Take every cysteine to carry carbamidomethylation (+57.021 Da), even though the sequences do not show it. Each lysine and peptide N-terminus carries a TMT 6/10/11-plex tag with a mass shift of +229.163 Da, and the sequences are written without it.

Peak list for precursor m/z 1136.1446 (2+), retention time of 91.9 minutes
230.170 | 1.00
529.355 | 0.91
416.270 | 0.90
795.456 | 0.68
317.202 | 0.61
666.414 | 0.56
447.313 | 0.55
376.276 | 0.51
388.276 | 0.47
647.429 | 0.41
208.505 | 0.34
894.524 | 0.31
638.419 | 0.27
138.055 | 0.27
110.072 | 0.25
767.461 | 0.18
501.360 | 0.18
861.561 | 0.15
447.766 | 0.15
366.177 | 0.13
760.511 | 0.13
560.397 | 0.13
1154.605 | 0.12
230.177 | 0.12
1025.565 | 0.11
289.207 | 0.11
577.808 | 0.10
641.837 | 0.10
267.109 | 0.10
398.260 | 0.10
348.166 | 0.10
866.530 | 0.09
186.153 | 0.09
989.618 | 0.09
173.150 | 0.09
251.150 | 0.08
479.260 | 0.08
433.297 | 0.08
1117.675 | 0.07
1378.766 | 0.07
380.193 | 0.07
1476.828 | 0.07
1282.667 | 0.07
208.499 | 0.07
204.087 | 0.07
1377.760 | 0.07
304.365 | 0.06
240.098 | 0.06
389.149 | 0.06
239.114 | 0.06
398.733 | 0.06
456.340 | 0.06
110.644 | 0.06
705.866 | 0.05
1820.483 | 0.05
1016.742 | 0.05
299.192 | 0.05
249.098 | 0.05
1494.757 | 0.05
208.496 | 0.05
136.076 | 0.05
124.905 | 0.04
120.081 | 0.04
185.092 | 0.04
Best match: SVLHEVMEQQTLSIAK [0.99]
Modifications: only the fixed ones; Formula: C94[13C]8H173N23[15N]2O30S; Calculated monoisotopic mass: 2270.2710 Da; Precursor error: +1.6 ppm; Share of listed intensity explained: 84%; Bonds covered: 15 of 15; Source protein: DNA replication licensing factor MCM4 (MCM4, P33991); Position in protein: 585-600; Organism: Homo sapiens; Measured neutral mass: 2270.275 Da; Order not shown by the fragments: none
Assignments: 376.276 (y1), 447.313 (y2), 560.397 (y3), 647.429 (y4), 760.511 (y5), 861.561 (y6), 989.618 (y7), 1117.675 (y8), 1377.760 (y10), 1476.828 (y11), 317.202 (b1), 416.270 (b2), 529.355 (b3), 666.414 (b4), 795.456 (b5), 894.524 (b6), 1025.565 (b7), 1154.605 (b8), 577.808 (b8(2+)), 1282.667 (b9), 641.837 (b9(2+)), 705.866 (b10(2+)), 398.260 (b2-H2O), 1494.757 (b11-NH3), 289.207 (a1), 388.276 (a2), 501.360 (a3), 638.419 (a4), 767.461 (a5), 866.530 (a6), 239.114 (internal-HE-CO), 249.098 (internal-HE-H2O), 251.150 (internal-LH), 267.109 (internal-HE), 348.166 (internal-HEV-H2O), 366.177 (internal-HEV), 380.193 (internal-LHE), 389.149 (internal-MEQ), 479.260 (internal-VLHE), 110.072 (imm. H), 230.170 (whole tag), 1378.766 (y10 isotope)

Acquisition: Species of origin: Homo sapiens. The sample was digested using trypsin. Spectra were acquired by HCD fragmentation; the instrument was Q Exactive HF.